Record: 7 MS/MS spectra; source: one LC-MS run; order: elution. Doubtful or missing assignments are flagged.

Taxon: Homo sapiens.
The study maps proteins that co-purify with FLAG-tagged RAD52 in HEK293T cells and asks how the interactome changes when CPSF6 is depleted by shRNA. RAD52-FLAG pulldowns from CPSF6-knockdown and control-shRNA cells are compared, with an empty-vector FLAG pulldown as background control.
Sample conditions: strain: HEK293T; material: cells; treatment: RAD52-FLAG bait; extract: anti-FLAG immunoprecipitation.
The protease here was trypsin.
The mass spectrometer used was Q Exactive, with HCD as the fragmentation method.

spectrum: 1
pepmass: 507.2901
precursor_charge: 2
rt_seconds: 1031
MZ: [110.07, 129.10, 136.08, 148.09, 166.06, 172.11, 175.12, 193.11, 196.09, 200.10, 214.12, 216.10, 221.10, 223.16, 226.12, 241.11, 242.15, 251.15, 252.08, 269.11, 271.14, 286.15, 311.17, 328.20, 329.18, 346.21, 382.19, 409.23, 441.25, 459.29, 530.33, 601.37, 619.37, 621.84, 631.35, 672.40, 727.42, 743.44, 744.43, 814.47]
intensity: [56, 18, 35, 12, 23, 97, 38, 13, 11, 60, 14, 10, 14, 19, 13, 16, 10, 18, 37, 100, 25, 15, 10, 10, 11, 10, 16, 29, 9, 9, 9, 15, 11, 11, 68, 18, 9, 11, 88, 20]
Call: [+57.0215]-AAAAAAALQAK
Confidence: 0.60
Alternatives: anything else, probability 0.40
Annotated peaks: 172.11 -> a2, 200.10 -> b2, 271.14 -> b3, 814.47 -> y9, 129.10 -> y1-H2O, 672.40 -> y7, 601.37 -> y6, 214.12 -> AAA internal, 329.18 -> y3-NH3, 743.44 -> y8, 346.21 -> y3, 328.20 -> y3-H2O, 459.29 -> y4, 530.33 -> y5

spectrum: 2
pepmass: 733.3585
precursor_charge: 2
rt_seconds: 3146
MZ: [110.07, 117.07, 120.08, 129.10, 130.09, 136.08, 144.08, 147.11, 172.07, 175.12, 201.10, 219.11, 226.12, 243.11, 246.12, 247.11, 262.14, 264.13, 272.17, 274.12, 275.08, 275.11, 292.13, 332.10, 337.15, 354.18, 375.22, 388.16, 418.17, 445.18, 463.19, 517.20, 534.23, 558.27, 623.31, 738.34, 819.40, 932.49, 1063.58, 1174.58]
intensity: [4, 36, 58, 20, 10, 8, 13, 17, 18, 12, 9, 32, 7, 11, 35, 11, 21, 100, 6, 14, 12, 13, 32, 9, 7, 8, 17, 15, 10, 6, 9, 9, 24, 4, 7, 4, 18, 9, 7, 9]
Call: [+57.0215]-SFGNALGNC[+57.0215]ILDK
Confidence: 0.65
Alternatives: anything else, probability 0.35
Annotated peaks: 264.13 -> a2, 120.08 -> imm F, 117.07 -> a1, 292.13 -> b2, 534.23 -> b5, 262.14 -> y2, 129.10 -> y1-H2O, 819.40 -> y7, 172.07 -> GN internal, 375.22 -> y3, 147.11 -> y1, 388.16 -> NC[+57.0215]I internal, 274.12 -> b2-H2O, 144.08 -> GN-CO internal, 243.11 -> GNA internal, 130.09 -> y1-NH3, 1174.58 -> y11, 332.10 -> GNC[+57.0215] internal, 463.19 -> b4, 517.20 -> b5-NH3, 932.49 -> y8, 445.18 -> b4-H2O

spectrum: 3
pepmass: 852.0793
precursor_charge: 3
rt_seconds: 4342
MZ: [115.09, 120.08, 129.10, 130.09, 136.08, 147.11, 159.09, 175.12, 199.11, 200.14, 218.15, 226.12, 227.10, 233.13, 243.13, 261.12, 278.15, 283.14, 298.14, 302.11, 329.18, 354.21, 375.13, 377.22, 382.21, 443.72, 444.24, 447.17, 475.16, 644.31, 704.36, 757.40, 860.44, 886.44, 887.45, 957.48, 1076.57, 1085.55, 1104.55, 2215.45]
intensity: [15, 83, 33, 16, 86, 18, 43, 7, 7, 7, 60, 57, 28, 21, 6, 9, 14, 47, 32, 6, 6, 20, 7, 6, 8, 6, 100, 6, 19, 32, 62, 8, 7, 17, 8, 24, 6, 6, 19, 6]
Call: [+57.0215]-RGPFELEAFYSDPQGVPYPEAK
Confidence: 0.50
Alternatives: RGPFE[+57.0215]LEAFYSDPQGVPYPEAK, probability 0.05; anything else, probability 0.45
Annotated peaks for the leading candidate: 444.24 -> y4, 136.08 -> imm Y, 120.08 -> imm F, 704.36 -> y6, 218.15 -> y2, 226.12 -> PQ internal, 283.14 -> PQG internal, 129.10 -> y1-H2O, 644.31 -> b5, 298.14 -> PEA internal, 227.10 -> PE internal, 957.48 -> b8, 233.13 -> PY-CO internal, 1104.55 -> b9, 147.11 -> y1, 886.44 -> b7, 130.09 -> y1-NH3, 261.12 -> PY internal, 757.40 -> b6, 382.21 -> PQGV internal, 199.11 -> PE-CO internal, 200.14 -> y2-H2O, 860.44 -> y8, 243.13 -> EL internal, 1085.55 -> y10, 443.72 -> b7²⁺, 329.18 -> y3-H2O

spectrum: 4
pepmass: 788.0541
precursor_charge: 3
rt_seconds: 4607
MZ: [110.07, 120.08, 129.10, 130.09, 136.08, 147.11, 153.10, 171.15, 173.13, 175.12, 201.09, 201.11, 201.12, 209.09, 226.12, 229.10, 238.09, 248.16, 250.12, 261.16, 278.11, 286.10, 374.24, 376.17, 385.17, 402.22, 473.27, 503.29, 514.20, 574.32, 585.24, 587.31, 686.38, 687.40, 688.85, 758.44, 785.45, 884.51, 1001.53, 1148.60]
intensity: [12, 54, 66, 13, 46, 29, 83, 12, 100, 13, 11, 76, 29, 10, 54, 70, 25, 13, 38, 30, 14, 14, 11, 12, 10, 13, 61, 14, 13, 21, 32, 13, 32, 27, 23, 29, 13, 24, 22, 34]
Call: [+43.0058]-GHFEAFGTLTDC[+57.0215]VVVVNPQTK
Confidence: 0.85
Alternatives: anything else, probability 0.15
Share of listed intensity explained: 34%; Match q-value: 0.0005; From protein: Heterogeneous nuclear ribonucleoprotein A0 (HNRNPA0, Q13151)
Annotated peaks: 129.10 -> y1-H2O, 473.27 -> y4, 120.08 -> imm F, 585.24 -> b5, 686.38 -> y6, 147.11 -> y1, 238.09 -> b2, 884.51 -> y8, 785.45 -> y7, 587.31 -> y5, 514.20 -> b4, 130.09 -> y1-NH3, 248.16 -> y2, 110.07 -> imm H, 385.17 -> b3

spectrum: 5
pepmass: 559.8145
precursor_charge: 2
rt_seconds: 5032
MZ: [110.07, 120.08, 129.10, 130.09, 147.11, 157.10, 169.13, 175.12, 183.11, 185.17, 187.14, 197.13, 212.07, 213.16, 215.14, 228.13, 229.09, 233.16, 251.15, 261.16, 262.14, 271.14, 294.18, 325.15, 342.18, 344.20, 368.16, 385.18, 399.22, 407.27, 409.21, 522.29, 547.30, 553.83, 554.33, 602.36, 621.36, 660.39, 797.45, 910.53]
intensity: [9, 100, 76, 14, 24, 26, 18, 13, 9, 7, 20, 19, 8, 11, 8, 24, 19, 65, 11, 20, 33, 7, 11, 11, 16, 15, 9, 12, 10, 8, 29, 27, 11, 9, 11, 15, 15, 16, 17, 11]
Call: [+43.0058]-LNNLVLFDK
Confidence: 0.90
Alternatives: none
Share of listed intensity explained: 67%; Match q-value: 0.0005; From protein: Small ribosomal subunit protein eS25 (RPS25, P62851)
Annotated peaks: 120.08 -> imm F, 129.10 -> a1, 233.16 -> LF-CO internal, 262.14 -> y2, 409.21 -> y3, 522.29 -> y4, 157.10 -> b1, 228.13 -> NL internal, 147.11 -> y1, 261.16 -> LF internal, 229.09 -> NN internal, 342.18 -> NNL internal, 621.36 -> y5, 130.09 -> y1-NH3, 385.18 -> b3, 213.16 -> LV internal, 368.16 -> b3-NH3, 185.17 -> LV-CO internal, 271.14 -> b2

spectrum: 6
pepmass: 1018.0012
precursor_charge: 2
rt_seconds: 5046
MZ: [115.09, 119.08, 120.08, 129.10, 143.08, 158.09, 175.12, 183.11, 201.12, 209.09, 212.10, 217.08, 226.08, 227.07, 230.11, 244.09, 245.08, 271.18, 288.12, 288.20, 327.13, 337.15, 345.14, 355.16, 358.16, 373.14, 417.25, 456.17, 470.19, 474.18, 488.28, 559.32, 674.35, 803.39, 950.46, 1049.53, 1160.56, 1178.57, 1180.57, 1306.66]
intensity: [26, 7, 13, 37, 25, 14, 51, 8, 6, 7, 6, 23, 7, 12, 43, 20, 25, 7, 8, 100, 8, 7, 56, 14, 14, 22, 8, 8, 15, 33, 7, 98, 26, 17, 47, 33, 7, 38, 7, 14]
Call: [+43.0058]-VTQDELKEVFEDAAEIR
Confidence: 0.70
Alternatives: anything else, probability 0.30
Annotated peaks: 288.20 -> y2, 559.32 -> y5, 345.14 -> TQD internal, 175.12 -> y1, 950.46 -> y8, 230.11 -> TQ internal, 1178.57 -> y10, 1049.53 -> y9, 474.18 -> TQDE internal, 674.35 -> y6, 115.09 -> a1, 143.08 -> b1, 245.08 -> DE internal, 217.08 -> DE-CO internal, 373.14 -> QDE internal, 244.09 -> QD internal, 803.39 -> y7, 470.19 -> b4-NH3, 355.16 -> b3-NH3, 1306.66 -> y11, 358.16 -> DEL internal, 158.09 -> y1-NH3, 120.08 -> imm F, 227.07 -> DE-H2O internal, 327.13 -> TQD-H2O internal, 417.25 -> y3, 271.18 -> y2-NH3, 488.28 -> y4, 1160.56 -> y10-H2O, 212.10 -> TQ-H2O internal

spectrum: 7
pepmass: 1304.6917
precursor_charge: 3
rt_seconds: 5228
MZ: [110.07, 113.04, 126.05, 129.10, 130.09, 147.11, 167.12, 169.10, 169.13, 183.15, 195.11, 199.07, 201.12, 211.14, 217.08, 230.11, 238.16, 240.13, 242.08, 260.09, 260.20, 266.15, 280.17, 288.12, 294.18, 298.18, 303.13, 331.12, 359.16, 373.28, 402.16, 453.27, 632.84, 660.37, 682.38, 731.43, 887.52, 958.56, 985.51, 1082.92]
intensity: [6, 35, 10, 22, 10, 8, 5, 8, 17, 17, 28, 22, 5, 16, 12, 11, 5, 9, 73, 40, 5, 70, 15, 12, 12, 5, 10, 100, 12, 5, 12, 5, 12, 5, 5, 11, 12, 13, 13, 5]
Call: [+43.0058]-SEAAPPAPPVTHSTPVTVSEPLLEKDFLAGVTQELIK
Confidence: 0.40
Alternatives: anything else, probability 0.60
Annotated peaks: 331.12 -> b3, 242.08 -> b2-H2O, 266.15 -> APP internal, 260.09 -> b2, 195.11 -> PP internal, 199.07 -> SE-H2O internal, 129.10 -> y1-H2O, 183.15 -> PL-CO internal, 211.14 -> PL internal, 280.17 -> PVT-H2O internal, 958.56 -> y9, 359.16 -> TQE internal, 402.16 -> b4, 887.52 -> y8, 294.18 -> PPV internal, 217.08 -> SE internal, 731.43 -> y6, 230.11 -> TQ internal, 303.13 -> a3, 130.09 -> y1-NH3, 240.13 -> AAP internal, 169.10 -> AP internal, 147.11 -> y1, 110.07 -> imm H, 201.12 -> VT internal, 260.20 -> y2, 298.18 -> PVT internal, 167.12 -> PP-CO internal, 453.27 -> EPLL internal, 373.28 -> y3